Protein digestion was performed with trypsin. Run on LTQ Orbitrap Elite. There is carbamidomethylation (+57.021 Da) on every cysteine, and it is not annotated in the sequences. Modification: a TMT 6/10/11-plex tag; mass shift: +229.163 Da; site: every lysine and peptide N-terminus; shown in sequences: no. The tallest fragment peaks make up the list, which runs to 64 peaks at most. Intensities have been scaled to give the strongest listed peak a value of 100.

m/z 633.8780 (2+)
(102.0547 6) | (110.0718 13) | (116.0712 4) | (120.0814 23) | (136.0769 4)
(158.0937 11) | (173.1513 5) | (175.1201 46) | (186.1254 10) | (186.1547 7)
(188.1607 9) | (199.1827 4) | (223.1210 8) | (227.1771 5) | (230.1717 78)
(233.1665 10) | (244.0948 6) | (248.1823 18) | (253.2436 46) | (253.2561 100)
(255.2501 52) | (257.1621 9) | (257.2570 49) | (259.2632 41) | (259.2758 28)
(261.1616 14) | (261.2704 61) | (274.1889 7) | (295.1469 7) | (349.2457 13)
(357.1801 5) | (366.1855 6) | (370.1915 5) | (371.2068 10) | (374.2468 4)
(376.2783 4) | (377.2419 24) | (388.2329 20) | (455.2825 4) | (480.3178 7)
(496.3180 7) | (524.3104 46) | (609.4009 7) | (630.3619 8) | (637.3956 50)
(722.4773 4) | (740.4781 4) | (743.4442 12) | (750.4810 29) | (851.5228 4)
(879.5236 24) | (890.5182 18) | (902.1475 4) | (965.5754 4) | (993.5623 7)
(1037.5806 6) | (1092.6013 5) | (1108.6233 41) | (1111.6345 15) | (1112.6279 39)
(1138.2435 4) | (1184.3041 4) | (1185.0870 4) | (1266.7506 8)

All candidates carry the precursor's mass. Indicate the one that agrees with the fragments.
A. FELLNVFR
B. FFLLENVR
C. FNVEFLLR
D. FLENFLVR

FFLLENVR, option B. b and y ions matched: 3 for A, 12 for B, 3 for C and 5 for D.

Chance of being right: 99%
Marked peaks: 230.1717 -> cleaved tag; 637.3956 -> b3; 175.1201 -> y1; 524.3104 -> b2; 750.4810 -> b4; 879.5236 -> b5; 377.2419 -> b1; 120.0814 -> immonium F; 388.2329 -> y3; 890.5182 -> y7; 349.2457 -> a1; 743.4442 -> y6; 158.0937 -> y1-NH3; 371.2068 -> y3-NH3; 257.1621 -> y2-NH3; 1266.7506 -> parent; 630.3619 -> y5; 274.1889 -> y2; 993.5623 -> b6; 609.4009 -> a3; 496.3180 -> a2; 102.0547 -> immonium E; 357.1801 -> LEN internal; 374.2468 -> FLL internal; 851.5228 -> a5; 965.5754 -> a6